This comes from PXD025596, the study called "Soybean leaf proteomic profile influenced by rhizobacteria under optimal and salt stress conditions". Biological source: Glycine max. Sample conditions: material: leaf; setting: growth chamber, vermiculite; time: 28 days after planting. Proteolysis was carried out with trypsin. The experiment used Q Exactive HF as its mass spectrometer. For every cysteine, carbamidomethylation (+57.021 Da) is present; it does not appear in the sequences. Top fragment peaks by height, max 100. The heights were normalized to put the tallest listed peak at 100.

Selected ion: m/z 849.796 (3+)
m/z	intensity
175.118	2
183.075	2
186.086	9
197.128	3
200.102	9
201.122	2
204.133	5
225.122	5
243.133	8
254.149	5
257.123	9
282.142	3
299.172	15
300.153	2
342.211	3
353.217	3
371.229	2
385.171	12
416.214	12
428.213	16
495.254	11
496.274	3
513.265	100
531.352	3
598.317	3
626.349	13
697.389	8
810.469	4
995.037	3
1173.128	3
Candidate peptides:
* NALEIGVFTGYSLLSTALALPPDGK - 90%
Mods: none
Intensity explained: 80%
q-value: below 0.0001
Peak assignments:
- y5, 513.27
- b4, 428.21
- b3, 299.17
- y6, 626.35
- y4, 416.21
- y5-H2O, 495.25
- b2, 186.09
- int(LE), 243.13
- b7, 697.39
- int(LE-H2O), 225.12
- y2, 204.13
- y8, 810.47
- y23-NH3++, 1173.13
- b3-NH3, 282.14
- y20-H2O++, 995.04
- b6, 598.32
- int(SL), 201.12
- int(EIG), 300.15